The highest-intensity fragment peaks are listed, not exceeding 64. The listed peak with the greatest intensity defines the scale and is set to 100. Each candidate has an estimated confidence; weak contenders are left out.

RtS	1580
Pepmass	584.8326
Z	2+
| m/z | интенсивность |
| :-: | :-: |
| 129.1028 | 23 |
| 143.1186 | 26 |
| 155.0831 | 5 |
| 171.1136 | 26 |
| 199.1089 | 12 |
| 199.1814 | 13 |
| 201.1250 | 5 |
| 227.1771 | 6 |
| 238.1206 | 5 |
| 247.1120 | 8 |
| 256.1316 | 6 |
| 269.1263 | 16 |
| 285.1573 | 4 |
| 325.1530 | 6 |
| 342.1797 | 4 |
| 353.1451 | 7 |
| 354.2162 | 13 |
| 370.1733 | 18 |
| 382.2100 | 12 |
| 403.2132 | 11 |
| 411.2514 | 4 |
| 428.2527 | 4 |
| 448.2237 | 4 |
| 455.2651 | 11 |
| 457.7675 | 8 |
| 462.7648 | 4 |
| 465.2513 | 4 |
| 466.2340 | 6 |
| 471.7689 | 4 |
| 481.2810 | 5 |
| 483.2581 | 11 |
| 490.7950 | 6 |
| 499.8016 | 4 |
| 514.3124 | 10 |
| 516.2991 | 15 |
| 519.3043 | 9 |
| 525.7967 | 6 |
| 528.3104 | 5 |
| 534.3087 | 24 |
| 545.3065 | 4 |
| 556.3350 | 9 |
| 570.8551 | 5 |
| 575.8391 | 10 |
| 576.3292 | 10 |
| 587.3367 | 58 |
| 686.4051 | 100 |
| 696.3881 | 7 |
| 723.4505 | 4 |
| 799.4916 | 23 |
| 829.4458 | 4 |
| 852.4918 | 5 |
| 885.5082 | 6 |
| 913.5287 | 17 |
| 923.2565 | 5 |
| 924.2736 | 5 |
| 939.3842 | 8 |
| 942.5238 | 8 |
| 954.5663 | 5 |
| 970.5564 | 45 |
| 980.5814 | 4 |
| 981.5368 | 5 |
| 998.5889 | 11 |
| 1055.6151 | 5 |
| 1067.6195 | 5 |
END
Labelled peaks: 247.11 -> y2 +PM, 403.21 -> y3 +R, 516.30 -> y4 +I, 587.34 -> y5 +A, 686.41 -> y6 +V, 799.49 -> y7 +I, 913.53 -> y8 +N, 970.56 -> y9 +G, 1067.62 -> y10 +P, 534.31 -> y10^2+, 199.11 -> b2 +TP, 256.13 -> b3 +G, 370.17 -> b4 +N, 483.26 -> b5 +I, 525.80 -> y10-NH3^2+, 238.12 -> b3-H2O, 353.15 -> b4-NH3, 465.25 -> b5-H2O, 466.23 -> b5-NH3, 171.11 -> a2, 342.18 -> a4, 455.27 -> a5, 155.08 -> int(PG), 269.13 -> int(PGN), 285.16 -> int(GNI), 382.21 -> int(PGNI), 481.28 -> int(PGNIV)
Proposed sequence: TPGNIVAIRPM 99%
PTMs: none | Molecular formula: C51H89N15O14S | Calculated monoisotopic mass: 1167.6434 Da | Share of listed intensity explained: 63% | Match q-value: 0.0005 | Source protein: Cell shape-determining protein MreB (mreB, A0A1M6FJQ7) | Position in protein: 59-69 | Specificity: one end was not made by the enzyme | Order not shown by the fragments: P10-M11

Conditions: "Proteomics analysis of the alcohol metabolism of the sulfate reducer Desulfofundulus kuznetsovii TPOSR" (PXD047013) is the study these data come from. Derived from Desulfofundulus sp. TPOSR. Recorded for this sample: strain: TPOSR (DSM 110707); genome: GCF_011393055.1; material: cells; treatment: methanol (20 mM) as electron donor; time: mid-exponential phase. Enzyme used for proteolysis: trypsin. Acquisition details: instrument Orbitrap Exploris 480, fragmentation HCD.